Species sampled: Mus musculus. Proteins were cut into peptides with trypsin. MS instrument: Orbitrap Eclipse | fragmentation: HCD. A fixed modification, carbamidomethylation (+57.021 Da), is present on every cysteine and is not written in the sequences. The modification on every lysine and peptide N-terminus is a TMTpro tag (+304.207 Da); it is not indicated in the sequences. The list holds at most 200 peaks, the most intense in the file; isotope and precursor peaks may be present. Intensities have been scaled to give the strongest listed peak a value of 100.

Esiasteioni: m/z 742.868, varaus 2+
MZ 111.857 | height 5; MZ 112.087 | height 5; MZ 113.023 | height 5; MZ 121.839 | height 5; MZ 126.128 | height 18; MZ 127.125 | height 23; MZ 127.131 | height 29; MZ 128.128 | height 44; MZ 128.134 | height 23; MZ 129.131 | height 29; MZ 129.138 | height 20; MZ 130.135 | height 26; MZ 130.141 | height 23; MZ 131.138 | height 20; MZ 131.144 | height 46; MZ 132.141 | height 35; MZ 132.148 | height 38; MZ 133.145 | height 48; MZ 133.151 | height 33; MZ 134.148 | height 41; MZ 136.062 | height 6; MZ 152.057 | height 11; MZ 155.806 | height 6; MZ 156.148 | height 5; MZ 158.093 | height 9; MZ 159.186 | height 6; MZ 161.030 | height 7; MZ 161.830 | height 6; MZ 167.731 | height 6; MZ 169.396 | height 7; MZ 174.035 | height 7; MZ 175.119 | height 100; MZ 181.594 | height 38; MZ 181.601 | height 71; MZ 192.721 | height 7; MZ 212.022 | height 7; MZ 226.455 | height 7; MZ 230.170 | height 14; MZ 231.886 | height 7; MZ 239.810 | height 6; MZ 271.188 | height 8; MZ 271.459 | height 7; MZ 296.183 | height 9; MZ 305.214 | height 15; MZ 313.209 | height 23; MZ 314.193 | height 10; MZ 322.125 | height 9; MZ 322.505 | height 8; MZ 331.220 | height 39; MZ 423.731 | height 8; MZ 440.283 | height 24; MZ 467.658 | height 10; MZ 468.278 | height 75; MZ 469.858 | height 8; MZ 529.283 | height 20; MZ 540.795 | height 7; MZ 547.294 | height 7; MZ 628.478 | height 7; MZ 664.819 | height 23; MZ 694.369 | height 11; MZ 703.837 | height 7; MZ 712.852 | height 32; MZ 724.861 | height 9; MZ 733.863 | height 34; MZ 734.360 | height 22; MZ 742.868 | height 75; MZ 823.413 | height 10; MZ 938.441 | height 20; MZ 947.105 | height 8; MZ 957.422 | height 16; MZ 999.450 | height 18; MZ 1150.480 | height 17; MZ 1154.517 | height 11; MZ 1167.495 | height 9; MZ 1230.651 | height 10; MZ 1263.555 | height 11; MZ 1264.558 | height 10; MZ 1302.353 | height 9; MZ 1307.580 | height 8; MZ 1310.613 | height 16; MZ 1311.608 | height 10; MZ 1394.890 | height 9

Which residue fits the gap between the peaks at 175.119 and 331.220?
Subtraction gives 156.101, which matches the residue mass of arginine (R) (156.101).

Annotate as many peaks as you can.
{"175.119": "y1 +R", "331.220": "y2 +R", "547.294": "y4 +TD", "468.278": "b1 +Y", "694.369": "b3 +PE", "823.413": "b4 +E", "938.441": "b5 +D", "1154.517": "b7 +TD", "1310.613": "b8 +R", "158.093": "y1-NH3", "313.209": "y2-H2O", "314.193": "y2-NH3", "529.283": "y4-H2O", "999.450": "y8-H2O", "440.283": "a1", "733.863": "prec-H2O++", "742.868": "prec++", "112.087": "imm(R-NH3)", "305.214": "cleaved tag", "126.128": "reporter ion", "127.125": "reporter ion", "127.131": "reporter ion", "128.128": "reporter ion", "128.134": "reporter ion", "129.131": "reporter ion", "129.138": "reporter ion", "130.135": "reporter ion", "130.141": "reporter ion", "131.138": "reporter ion", "131.144": "reporter ion", "132.141": "reporter ion", "132.148": "reporter ion", "133.145": "reporter ion", "133.151": "reporter ion", "134.148": "reporter ion", "734.360": "prec-H2O++ isotope", "1311.608": "b8 isotope"}

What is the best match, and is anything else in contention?
YPEEDTDRR (0.99)

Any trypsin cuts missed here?
missed=1; after R8.

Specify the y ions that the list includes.
y1, y2 and y4.